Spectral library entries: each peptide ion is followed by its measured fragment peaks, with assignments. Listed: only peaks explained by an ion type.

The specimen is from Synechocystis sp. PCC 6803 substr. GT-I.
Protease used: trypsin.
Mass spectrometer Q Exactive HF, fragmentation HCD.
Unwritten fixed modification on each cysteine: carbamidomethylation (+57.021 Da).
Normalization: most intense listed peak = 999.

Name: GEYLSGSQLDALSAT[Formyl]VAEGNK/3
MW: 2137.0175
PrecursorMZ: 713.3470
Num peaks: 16
147.113 153 y1
159.077 256 a2
187.071 227 b2
258.145 192 internal LSG
318.178 230 y3
350.135 631 b3
447.222 203 y4
518.259 384 y5
617.329 151 y6
728.357 405 y7-H2O
746.370 183 y7
817.407 464 y8
904.438 999 y9
1017.521 249 y10
1121.518 172 b11
1203.584 242 y12
Estimated confidence: probable